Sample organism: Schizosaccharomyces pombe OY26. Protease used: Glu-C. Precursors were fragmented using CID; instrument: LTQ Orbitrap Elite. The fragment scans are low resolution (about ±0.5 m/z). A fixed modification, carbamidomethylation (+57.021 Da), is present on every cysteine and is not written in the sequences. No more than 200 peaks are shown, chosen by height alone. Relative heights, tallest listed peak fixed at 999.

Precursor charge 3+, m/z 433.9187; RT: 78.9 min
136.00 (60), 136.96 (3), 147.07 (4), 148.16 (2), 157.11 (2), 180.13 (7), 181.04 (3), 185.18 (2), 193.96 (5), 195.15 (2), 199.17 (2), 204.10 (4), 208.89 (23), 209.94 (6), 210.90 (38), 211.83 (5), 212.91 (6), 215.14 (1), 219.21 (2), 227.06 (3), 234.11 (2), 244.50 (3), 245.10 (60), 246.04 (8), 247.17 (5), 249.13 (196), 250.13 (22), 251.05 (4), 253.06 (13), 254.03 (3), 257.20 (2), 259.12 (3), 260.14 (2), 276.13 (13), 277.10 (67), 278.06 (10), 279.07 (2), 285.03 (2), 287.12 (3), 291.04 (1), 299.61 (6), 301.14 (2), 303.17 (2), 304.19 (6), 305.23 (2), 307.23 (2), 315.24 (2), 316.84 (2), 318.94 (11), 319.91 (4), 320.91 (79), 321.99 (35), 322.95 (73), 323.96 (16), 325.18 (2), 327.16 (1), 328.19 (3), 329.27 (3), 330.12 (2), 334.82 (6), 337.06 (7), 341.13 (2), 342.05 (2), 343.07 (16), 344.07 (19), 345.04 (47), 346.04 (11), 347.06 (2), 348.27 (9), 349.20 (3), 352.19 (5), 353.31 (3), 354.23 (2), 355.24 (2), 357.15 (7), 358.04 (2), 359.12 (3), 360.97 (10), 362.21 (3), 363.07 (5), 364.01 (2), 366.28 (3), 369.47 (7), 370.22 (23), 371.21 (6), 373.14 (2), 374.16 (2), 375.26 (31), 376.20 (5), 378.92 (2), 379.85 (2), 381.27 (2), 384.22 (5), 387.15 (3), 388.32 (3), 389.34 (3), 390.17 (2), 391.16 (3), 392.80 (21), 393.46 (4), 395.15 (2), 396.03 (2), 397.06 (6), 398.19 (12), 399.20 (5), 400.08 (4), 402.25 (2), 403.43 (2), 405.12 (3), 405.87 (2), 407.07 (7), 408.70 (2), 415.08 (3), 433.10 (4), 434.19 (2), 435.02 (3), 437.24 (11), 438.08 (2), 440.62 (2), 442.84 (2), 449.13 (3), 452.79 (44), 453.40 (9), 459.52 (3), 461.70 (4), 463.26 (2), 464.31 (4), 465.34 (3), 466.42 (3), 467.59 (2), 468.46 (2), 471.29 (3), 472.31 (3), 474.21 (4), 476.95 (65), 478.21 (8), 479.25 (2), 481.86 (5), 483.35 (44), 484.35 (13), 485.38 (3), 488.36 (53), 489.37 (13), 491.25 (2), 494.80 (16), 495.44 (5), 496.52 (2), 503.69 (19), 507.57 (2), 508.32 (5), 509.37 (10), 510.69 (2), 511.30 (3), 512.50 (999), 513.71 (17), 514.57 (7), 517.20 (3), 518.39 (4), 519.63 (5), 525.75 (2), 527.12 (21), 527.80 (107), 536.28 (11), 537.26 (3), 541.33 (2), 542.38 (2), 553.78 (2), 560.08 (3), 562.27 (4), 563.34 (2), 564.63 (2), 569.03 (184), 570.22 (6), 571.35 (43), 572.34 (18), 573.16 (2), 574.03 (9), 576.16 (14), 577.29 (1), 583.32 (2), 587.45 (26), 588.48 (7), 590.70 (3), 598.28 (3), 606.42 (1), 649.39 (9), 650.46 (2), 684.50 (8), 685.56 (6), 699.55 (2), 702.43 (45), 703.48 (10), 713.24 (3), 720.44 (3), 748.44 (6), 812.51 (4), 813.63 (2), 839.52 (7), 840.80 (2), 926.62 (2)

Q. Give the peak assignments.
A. 375.26 [y3 +VRT] | 488.36 [y4 +L] | 587.45 [y5 +V] | 702.43 [y6 +D] | 476.95 [y8²⁺ +IH] | 512.50 [y9²⁺ +A] | 569.03 [y10²⁺ +L] | 277.10 [b2 +YL] | 249.13 [a2] | 376.20 [y3+i] | 489.37 [y4+i] | 588.48 [y5+i] | 703.48 [y6+i]

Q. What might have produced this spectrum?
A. YLAIHDVLVRT, 0.99

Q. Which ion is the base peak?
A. That's y9²⁺ at m/z 512.50, in other words the last 9 residues (AIHDVLVRT), charge 2+.

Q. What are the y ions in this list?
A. y3, y4, y5, y6, y8, y9 and y10.

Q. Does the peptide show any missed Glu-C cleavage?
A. None.